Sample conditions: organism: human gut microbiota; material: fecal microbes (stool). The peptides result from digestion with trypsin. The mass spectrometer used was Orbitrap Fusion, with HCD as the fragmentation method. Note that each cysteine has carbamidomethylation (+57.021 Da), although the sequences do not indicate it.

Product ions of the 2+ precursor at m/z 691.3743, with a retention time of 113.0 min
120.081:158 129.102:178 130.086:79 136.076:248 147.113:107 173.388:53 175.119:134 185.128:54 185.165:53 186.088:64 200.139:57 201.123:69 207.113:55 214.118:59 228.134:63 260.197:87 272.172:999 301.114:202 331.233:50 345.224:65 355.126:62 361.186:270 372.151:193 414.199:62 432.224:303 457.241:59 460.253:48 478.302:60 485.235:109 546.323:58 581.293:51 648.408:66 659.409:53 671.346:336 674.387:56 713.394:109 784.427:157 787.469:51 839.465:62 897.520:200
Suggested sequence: ANDAILLGAVGDPR (firm, 99%)
Calculated mass: 1380.7361 Da
Share of listed intensity explained: 54%
Cleavages seen: 9 of 13
Order taken from the database: A1-N2, G8-A9, V10-D12
Peak labels:
120.081 158 ?
129.102 178 ?
130.086 79 ?
136.076 248 ?
147.113 107 ?
173.388 53 ?
175.119 134 y1+
185.128 54 int(AI)
185.165 53 ?
186.088 64 b2+
200.139 57 ?
201.123 69 ?
207.113 55 ?
214.118 59 ?
228.134 63 int(GAV)
260.197 87 ?
272.172 999 y2+
301.114 202 b3+
331.233 50 ?
345.224 65 ?
355.126 62 b4-NH3+
361.186 270 ?
372.151 193 b4+
414.199 62 int(NDAI)
432.224 303 ?
457.241 59 a5+
460.253 48 ?
478.302 60 ?
485.235 109 b5+
546.323 58 ?
581.293 51 b6-NH3+
648.408 66 ?
659.409 53 ?
671.346 336 y7+
674.387 56 ?
713.394 109 ?
784.427 157 y8+
787.469 51 ?
839.465 62 b9+
897.520 200 y9+